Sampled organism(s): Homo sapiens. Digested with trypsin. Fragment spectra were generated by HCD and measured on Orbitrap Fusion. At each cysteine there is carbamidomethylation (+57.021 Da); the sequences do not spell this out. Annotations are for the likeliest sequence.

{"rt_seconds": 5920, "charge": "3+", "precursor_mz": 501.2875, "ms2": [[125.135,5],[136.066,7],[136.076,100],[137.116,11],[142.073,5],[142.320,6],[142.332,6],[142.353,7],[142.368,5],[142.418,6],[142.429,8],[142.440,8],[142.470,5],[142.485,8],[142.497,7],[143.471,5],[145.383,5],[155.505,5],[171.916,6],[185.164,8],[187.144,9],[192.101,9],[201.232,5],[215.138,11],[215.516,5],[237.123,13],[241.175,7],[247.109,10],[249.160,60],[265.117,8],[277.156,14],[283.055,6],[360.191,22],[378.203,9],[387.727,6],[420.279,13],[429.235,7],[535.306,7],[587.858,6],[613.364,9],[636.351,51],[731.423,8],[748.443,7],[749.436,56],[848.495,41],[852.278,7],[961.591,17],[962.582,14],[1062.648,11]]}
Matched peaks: 136.076 [imm(Y)], 249.160 [a2], 749.436 [y6], 636.351 [y5], 848.495 [y7], 360.191 [int. LYT-H2O], 961.591 [y8], 277.156 [b2], 420.279 [y3], 237.123 [int. YT-CO], 215.138 [int. TL], 137.116 [y1-H2O], 1062.648 [y9], 247.109 [int. YT-H2O], 613.364 [y10++], 378.203 [int. LYT], 187.144 [int. TL-CO], 731.423 [y6-H2O], 265.117 [int. YT], 429.235 [int. VITD], 535.306 [y4]
Sequences that fit:
1) YLYTLVITDK[+8.0142]EK[+8.0142] - 0.99
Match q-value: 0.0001 | Protein: Large ribosomal subunit protein eL38 (RPL38, P63173) | Order taken from the database: Y1-L2, K10-K12